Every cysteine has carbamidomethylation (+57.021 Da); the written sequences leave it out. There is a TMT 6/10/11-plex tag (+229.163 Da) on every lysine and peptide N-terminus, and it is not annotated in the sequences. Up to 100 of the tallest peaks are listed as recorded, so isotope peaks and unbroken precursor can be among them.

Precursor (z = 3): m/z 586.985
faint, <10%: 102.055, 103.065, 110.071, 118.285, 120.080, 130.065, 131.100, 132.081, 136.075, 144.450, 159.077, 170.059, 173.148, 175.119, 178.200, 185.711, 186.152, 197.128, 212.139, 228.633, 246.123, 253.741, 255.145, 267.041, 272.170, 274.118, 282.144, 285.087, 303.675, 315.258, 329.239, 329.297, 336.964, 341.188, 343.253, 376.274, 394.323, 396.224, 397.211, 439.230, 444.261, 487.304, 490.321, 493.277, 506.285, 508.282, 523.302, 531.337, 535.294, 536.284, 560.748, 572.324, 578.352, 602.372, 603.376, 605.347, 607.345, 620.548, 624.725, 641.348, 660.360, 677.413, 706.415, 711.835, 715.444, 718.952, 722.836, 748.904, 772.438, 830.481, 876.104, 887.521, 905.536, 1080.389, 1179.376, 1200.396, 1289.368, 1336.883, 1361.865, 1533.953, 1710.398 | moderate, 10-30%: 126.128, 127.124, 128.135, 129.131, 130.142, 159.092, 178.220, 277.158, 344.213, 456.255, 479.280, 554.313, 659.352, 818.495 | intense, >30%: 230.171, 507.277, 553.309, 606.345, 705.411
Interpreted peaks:
126.128	tag reporter
127.124	tag reporter
128.135	tag reporter
129.131	tag reporter
130.142	tag reporter
136.075	imm(Y)
159.092	imm(W)
175.119	y1
228.633	y4(2+)
230.171	whole tag
246.123	SW-CO internal
255.145	y2-NH3
272.170	y2
274.118	SW internal
277.158	y5(2+)
282.144	PPS internal
344.213	b1
439.230	y4-NH3
456.255	y4
479.280	a2
507.277	b2
508.282	b2+i
535.294	y5-H2O
536.284	y5-NH3
553.309	y5
554.313	y5+i
578.352	a3
606.345	b3
607.345	b3+i
677.413	a4
705.411	b4
706.415	b4+i
818.495	b5
887.521	b6-H2O
905.536	b6
Leading candidate: NYVVLSWDPPSPR
Confidence: near certain
Modifications: only the fixed ones
Explained intensity: 69%
Bonds covered: 10 of 12
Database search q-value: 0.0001
Protein: Myomesin 2 (Myom2, Q14BI5)
Residues: 525-537
Measured neutral mass: 1757.933 Da
Stretches of unproven order: W7-D8, P10-S11

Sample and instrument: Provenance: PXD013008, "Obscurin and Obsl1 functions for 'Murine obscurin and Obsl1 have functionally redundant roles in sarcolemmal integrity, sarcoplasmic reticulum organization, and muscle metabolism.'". Origin (species): Mus musculus. The proteins underwent trypsin digestion. MS/MS on LTQ Orbitrap Elite, fragmentation by HCD.